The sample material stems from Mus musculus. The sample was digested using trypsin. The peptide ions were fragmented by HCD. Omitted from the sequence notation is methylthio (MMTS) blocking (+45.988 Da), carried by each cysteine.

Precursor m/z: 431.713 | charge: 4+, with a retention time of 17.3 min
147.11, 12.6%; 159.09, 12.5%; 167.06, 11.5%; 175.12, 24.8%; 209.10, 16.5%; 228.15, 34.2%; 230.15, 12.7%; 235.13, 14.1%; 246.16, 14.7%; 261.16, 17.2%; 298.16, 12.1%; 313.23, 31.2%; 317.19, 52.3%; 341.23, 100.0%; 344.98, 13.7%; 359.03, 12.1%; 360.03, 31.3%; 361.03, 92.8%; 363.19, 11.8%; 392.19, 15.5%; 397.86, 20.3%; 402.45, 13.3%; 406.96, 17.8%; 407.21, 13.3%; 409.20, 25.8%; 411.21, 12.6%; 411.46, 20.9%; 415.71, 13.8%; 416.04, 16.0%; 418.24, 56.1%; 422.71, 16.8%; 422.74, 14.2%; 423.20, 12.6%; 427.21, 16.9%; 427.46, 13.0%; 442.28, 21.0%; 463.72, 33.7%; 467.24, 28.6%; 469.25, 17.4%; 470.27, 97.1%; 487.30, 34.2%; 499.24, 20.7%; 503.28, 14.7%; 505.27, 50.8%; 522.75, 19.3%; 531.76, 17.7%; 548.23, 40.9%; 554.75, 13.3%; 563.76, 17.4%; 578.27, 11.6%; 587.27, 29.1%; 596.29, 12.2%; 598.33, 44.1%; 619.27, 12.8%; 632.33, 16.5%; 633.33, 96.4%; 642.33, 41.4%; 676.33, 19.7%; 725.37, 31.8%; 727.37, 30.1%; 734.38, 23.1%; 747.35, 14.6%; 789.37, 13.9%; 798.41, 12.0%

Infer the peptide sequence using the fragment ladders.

Converting the precursor at m/z 431.713 (4+) to neutral mass gives 1722.823 Da.

Starting from water plus a proton (19.018), the y series reads from the C-terminus:
y1 175.12: +156.10 = R
y2 246.16: +71.04 = A
y3 317.19: +71.03 = A
y4 418.24: +101.05 = T
y5 505.27: +87.03 = S
y6 642.33: +137.06 = H
y7 789.37: +147.04 = M(+15.99)
Interval from the last y ion to the full peptide (MH+): 934.46 = an unresolved gap

b series, N-terminal end first, starting from the mass of a proton (1.007):
b2 228.15: +227.14 = maybe A + R, or L/I + N, or Q + V; order not shown
b3 341.23: +113.08 = L/I
b4 470.27: +129.04 = E
b5 598.33: +128.06 = Q
b6 727.37: +129.04 = E
b7 798.41: +71.04 = A

b 798.41 plus y 789.37 differs from the neutral mass plus two protons by 137.06 = H

Partial sequence: {227.14}LEQEAHM[+15.9949]HSTAAR. Each L may be isoleucine.

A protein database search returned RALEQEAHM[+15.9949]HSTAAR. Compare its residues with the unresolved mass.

The gap of 227.14 is RA, calculated 227.138.
Whole peptide: calculated 1722.822 Da, measured 1722.823.

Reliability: 99%
Peaks accounted for: 175.12 y1+, 246.16 y2+, 317.19 y3+, 418.24 y4+, 505.27 y5+, 642.33 y6+, 789.37 y7+, 463.72 y8++, 499.24 y9++, 563.76 y10++, 228.15 b2+, 341.23 b3+, 470.27 b4+, 598.33 b5+, 727.37 b6+, 798.41 b7+, 725.37 y7-CH4SO+, 467.24 y9-CH4SO++, 531.76 y10-CH4SO++, 554.75 y10-H2O++, 619.27 y11-NH3++, 313.23 a3+, 442.28 a4+, 415.71 precursor-CH4SO++++, 427.21 precursor-H2O++++, 427.46 precursor-NH3++++, 209.10 int AH